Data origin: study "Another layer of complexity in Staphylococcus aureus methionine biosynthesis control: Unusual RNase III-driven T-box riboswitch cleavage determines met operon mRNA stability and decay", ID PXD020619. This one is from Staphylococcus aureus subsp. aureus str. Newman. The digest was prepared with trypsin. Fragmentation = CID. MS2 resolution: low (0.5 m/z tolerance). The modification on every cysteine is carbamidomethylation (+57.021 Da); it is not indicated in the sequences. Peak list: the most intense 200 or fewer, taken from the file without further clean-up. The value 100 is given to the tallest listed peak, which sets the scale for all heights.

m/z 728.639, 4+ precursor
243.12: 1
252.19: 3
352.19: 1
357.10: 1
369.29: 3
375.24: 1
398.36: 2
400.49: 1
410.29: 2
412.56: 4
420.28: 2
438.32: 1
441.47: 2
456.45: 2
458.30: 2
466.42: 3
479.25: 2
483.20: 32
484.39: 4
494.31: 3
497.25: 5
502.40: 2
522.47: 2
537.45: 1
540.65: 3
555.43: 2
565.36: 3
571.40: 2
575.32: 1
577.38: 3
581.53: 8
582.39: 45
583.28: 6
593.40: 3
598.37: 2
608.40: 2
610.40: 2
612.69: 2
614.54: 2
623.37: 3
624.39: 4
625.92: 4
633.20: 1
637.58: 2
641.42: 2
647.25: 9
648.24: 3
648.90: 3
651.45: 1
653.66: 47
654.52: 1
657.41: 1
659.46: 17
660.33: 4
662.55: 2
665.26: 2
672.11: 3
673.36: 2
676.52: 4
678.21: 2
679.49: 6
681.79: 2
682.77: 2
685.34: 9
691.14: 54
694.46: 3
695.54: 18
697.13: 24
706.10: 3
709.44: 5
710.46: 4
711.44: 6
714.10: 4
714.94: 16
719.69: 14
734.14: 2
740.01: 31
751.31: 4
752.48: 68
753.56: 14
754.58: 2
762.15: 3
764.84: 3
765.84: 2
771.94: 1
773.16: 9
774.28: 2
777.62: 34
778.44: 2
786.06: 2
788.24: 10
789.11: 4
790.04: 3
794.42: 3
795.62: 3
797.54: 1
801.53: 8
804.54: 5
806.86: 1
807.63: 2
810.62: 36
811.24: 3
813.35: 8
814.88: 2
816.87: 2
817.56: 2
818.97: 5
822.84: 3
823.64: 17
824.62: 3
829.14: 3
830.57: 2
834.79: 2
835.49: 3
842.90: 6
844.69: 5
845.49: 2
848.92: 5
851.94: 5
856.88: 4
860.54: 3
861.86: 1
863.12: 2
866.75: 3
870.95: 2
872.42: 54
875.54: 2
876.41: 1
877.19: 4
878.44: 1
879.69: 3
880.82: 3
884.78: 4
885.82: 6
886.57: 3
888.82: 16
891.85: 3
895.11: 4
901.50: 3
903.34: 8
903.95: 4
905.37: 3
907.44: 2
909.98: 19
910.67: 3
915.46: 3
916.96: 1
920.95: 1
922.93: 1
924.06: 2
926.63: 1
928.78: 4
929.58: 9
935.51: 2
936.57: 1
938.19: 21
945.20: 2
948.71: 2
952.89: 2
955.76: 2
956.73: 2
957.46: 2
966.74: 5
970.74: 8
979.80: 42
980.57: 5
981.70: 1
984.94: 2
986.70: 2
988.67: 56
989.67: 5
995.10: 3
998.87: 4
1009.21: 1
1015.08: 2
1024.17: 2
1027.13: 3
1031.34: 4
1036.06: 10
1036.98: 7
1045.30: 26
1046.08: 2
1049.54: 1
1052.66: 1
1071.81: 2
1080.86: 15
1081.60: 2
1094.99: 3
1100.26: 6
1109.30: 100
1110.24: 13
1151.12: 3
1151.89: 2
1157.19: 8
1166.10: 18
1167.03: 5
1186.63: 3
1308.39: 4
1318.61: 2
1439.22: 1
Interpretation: ETNIPVFHDDQHGTAIVTLAGLVNALR(+10), 99%
Mods: a heavy SILAC label on R27 | Intensity explained: 49% | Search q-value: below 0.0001 | Protein: NADP-dependent malic enzyme, malate dehydrogenase (maeB, A0A0H3K8Z1) | Protein positions: 150-176 | Taxon: Staphylococcus aureus | Measured neutral mass: 2910.527 Da | Order taken from the database: E1-I4, P5-F7, H8-V17, A25-L26
Peaks accounted for: y3 (369.29), b4 (458.30), y4 (483.20), y4 isotope (484.39), y5 (582.39), y5 isotope (583.28), b18+++ (659.46), y6 (695.54), b19+++ (697.13), y15++ or b21+++ (740.01), y7 (752.48), y7 isotope (753.56), b22+++ (777.62), b7 (801.53), b23+++ (810.62), y8 (823.64), y8 isotope (824.62), y17++ or b25+++ (872.42), b16++ or y25-H2O+++ (888.82), b26+++ (909.98), b17++ (938.19), b18++ (988.67), b19-H2O++ (1036.06), b19++ (1045.30), b20++ (1080.86), b21++ (1109.30)